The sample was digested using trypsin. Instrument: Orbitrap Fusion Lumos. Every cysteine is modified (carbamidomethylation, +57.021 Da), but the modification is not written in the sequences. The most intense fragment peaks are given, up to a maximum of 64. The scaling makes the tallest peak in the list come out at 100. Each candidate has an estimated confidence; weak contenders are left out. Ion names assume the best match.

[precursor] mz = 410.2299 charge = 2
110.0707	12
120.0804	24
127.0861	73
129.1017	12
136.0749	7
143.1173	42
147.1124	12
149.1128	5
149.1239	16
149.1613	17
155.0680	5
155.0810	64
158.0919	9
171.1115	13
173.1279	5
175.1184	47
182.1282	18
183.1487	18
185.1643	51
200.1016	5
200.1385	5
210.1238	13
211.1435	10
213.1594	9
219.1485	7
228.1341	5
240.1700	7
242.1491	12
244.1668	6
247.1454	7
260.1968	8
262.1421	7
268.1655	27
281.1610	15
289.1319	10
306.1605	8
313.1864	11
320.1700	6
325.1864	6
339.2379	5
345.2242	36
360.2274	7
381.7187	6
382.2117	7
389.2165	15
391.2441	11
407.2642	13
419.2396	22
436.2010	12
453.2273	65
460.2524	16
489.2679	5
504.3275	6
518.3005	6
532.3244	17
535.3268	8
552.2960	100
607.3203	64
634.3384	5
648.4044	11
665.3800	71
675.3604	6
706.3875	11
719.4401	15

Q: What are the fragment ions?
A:
* 175.1184 = y1
* 306.1605 = y2
* 453.2273 = y3
* 552.2960 = y4
* 665.3800 = y5
* 381.7187 = y6²⁺
* 155.0810 = b2
* 268.1655 = b3
* 158.0919 = y1-NH3
* 289.1319 = y2-NH3
* 436.2010 = y3-NH3
* 127.0861 = a2
* 240.1700 = a3
* 183.1487 = internal PL-CO
* 185.1643 = internal LV-CO
* 211.1435 = internal PL
* 213.1594 = internal LV
* 219.1485 = internal VF-CO
* 247.1454 = internal VF
* 360.2274 = internal LVF
* 120.0804 = immonium F

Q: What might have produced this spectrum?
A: GPLVFMR, probability 0.99

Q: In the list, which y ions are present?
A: y1, y2, y3, y4, y5 and y6.

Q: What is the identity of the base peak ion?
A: The peak at m/z 552.2960 belongs to y4, i.e. the last 4 residues (VFMR), charge 1+.

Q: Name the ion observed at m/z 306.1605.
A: The annotation at m/z 306.1605 is y2, which stands for the last 2 residues (MR), charge 1+.